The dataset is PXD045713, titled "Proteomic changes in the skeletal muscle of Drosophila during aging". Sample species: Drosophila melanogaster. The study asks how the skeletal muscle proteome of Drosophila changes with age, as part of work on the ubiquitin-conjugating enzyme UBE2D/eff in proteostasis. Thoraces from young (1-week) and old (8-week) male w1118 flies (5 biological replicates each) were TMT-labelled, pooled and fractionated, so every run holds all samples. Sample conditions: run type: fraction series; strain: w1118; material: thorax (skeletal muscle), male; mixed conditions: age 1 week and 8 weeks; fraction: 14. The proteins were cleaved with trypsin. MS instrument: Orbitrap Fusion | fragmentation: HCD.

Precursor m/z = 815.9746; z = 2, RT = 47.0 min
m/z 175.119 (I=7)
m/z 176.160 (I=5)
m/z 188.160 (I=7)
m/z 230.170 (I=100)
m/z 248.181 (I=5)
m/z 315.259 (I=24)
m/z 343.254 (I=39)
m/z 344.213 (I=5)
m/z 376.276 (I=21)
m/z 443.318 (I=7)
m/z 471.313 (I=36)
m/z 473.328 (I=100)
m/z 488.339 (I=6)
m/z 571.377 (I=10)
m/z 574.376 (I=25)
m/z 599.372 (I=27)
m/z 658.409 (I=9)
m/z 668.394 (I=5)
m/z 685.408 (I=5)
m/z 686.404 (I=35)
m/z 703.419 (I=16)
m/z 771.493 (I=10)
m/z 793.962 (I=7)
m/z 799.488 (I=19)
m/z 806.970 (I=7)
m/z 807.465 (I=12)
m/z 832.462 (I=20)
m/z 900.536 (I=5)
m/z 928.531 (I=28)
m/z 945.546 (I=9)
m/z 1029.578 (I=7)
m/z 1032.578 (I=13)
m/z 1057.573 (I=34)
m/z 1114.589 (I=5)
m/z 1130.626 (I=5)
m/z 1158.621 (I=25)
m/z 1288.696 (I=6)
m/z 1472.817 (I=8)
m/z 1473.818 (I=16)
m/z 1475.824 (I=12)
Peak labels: 376.276 [y1 +K[TMT6plex]], 473.328 [y2 +P], 574.376 [y3 +T], 703.419 [y4 +E], 832.462 [y5 +E], 945.546 [y6 +I], 1032.578 [y7 +S], 1288.696 [y9 +QQ], 343.254 [b1 +[TMT6plex]-L], 471.313 [b2 +Q], 599.372 [b3 +Q], 686.404 [b4 +S], 799.488 [b5 +I], 928.531 [b6 +E], 1057.573 [b7 +E], 1158.621 [b8 +T], 685.408 [y4-18], 668.394 [b4-18], 315.259 [a1], 443.318 [a2], 571.377 [a3], 658.409 [a4], 771.493 [a5], 900.536 [a6], 1029.578 [a7], 1130.626 [a8], 806.970 [p-18^2+], 807.465 [p-17^2+], 230.170 [whole tag]
Best match: [TMT6plex]-LQQSIEETPK[TMT6plex]
Certainty: secure
PTMs: a TMT 6/10/11-plex tag on the N-terminus and a TMT 6/10/11-plex tag on K10
Molecular formula: C66[13C]8H125N15[15N]2O23
Calculated mass: 1629.9343 Da
Bonds covered: 9 of 9
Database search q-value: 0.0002